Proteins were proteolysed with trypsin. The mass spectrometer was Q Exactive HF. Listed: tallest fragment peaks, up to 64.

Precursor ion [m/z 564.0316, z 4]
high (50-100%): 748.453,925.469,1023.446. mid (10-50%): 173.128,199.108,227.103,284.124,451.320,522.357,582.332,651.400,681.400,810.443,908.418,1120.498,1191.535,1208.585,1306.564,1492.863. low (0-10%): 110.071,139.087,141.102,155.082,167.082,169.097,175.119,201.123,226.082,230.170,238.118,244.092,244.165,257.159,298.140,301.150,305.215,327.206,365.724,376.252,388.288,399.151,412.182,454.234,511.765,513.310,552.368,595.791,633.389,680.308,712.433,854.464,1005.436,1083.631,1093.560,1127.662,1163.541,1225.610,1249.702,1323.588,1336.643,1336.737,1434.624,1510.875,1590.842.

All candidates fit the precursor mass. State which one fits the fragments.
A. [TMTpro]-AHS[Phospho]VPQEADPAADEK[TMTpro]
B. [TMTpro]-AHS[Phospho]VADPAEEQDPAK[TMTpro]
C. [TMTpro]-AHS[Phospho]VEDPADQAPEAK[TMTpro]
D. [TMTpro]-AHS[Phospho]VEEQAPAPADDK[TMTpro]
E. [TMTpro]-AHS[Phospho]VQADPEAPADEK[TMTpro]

C

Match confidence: almost certain, 99%
Peak assignments: Imm-H at 110.071 | PA-CO internal at 141.102 | PA internal at 169.097 | PE-CO internal at 199.108 | PE internal at 227.103 | DQ internal at 244.092 | b2++ at 257.159 | DPA internal at 284.124 | APE internal at 298.140 | whole tag at 305.215 | y4-H2O++ at 365.724 | b1 at 376.252 | DPAD internal at 399.151 | PADQ internal at 412.182 | y1 at 451.320 | b7-H3PO4++ at 511.765 | b2 at 513.310 | y2 at 522.357 | b3-H3PO4 at 582.332 | y3-H2O at 633.389 | y3 at 651.400 | b3 at 680.308 | b4-H3PO4 at 681.400 | y4 at 748.453 | b5-H3PO4 at 810.443 | b5 at 908.418 | b6-H3PO4 at 925.469 | b6-H2O at 1005.436 | b6 at 1023.446 | b8-H3PO4 at 1093.560 | b7 at 1120.498 | a8 at 1163.541 | b8 at 1191.535 | b9-H3PO4 at 1208.585 | b9 at 1306.564 | b10-H3PO4 at 1336.643 | b10 at 1434.624